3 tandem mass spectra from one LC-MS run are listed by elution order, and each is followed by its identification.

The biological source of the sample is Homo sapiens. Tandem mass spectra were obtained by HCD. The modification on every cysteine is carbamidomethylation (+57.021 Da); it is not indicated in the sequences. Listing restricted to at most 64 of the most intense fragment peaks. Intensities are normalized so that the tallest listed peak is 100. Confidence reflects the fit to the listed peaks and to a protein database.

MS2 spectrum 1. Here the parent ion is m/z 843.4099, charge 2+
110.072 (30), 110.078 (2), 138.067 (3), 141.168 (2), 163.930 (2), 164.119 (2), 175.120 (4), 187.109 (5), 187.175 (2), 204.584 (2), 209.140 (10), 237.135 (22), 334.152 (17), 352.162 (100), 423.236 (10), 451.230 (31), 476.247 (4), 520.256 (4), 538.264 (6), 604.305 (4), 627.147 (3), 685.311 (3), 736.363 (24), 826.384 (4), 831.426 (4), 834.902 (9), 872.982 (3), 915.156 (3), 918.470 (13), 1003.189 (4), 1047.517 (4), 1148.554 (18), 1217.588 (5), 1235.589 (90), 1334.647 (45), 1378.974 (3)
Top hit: N(deam)VHVSTESNLQATER
Chance of being right: 0.99
Molecular formula: C68H112N22O28; Calculated monoisotopic mass: 1684.8016 Da; Measured neutral mass: 1684.805 Da
Matched peaks: 352.162 is b3; 1235.589 is y11; 1334.647 is y12; 451.230 is b4; 110.072 is immonium H; 736.363 is y13 2+; 237.135 is internal VH; 1148.554 is y10; 334.152 is b3-H2O; 918.470 is y8; 209.140 is internal VH-CO; 423.236 is a4; 834.902 is p-NH3 2+; 538.264 is b5; 187.109 is a2; 1217.588 is y11-H2O; 831.426 is y7; 604.305 is y5; 1047.517 is y9; 175.120 is y1; 476.247 is y4; 520.256 is b5-H2O

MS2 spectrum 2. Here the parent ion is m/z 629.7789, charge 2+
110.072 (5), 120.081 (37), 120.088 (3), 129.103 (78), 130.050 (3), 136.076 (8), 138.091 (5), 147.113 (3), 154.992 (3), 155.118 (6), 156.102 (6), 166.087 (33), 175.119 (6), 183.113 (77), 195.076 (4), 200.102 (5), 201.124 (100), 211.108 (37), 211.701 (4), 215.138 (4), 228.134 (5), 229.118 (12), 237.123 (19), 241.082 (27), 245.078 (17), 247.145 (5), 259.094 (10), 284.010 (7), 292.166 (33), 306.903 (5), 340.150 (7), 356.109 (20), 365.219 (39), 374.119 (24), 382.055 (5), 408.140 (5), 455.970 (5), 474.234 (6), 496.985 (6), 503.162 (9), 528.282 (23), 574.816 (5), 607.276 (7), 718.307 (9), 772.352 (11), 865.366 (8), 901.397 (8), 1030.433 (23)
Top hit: EVEEDEYKAF
Chance of being right: 0.99
Molecular formula: C56H79N11O22; Calculated monoisotopic mass: 1257.5401 Da; Measured neutral mass: 1257.543 Da
Matched peaks: 201.124 is a2; 365.219 is y3; 120.081 is immonium F; 211.108 is b2-H2O; 166.087 is y1; 292.166 is internal YK; 241.082 is internal EE-H2O; 374.119 is internal EED; 528.282 is y4; 1030.433 is y8; 356.109 is internal EED-H2O; 237.123 is y2; 245.078 is internal ED; 229.118 is b2; 772.352 is y6; 259.094 is internal EE; 503.162 is internal EEDE; 136.076 is immonium Y; 901.397 is y7; 340.150 is b3-H2O; 408.140 is internal DEY

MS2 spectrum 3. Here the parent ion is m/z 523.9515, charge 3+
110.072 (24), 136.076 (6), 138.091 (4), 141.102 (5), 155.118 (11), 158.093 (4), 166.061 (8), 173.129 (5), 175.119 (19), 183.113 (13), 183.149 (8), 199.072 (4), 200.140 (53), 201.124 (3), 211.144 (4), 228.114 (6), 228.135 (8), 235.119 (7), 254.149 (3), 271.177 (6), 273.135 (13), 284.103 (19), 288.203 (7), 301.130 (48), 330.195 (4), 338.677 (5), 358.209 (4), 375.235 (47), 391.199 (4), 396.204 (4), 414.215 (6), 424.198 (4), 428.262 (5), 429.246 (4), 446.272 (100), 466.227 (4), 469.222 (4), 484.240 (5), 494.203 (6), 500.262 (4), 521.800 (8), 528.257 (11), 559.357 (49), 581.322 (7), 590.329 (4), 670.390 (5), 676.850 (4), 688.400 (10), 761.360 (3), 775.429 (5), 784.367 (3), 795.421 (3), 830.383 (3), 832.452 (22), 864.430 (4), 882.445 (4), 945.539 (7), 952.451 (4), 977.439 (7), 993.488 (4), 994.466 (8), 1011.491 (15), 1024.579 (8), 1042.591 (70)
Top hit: NLYHPLGSELASIR
Chance of being right: 0.99
Molecular formula: C70H112N20O21; Calculated monoisotopic mass: 1568.8311 Da; Measured neutral mass: 1568.833 Da
Matched peaks: 446.272 is y4; 1042.591 is y10; 200.140 is a2; 559.357 is y5; 301.130 is internal YH; 375.235 is y3; 110.072 is immonium H; 832.452 is y8; 175.119 is y1; 1011.491 is b9; 183.113 is internal SI-H2O; 273.135 is internal YH-CO; 528.257 is b4; 688.400 is y6; 183.149 is internal PL-CO; 521.800 is y10 2+; 1024.579 is y10-H2O; 994.466 is b9-NH3; 228.135 is b2; 288.203 is y2; 581.322 is y11-H2O 2+; 945.539 is y9; 235.119 is internal HP; 414.215 is internal LYH; 271.177 is y2-NH3; 136.076 is immonium Y; 173.129 is internal SI-CO; 670.390 is y6-H2O; 484.240 is internal PLGSE; 775.429 is y7; 428.262 is y4-H2O; 864.430 is b8-H2O; 158.093 is y1-NH3; 429.246 is y4-NH3; 590.329 is y11 2+; 882.445 is b8; 211.144 is internal PL; 391.199 is b3; 993.488 is b9-H2O; 500.262 is a4; 358.209 is y3-NH3; 201.124 is internal SI; 795.421 is b7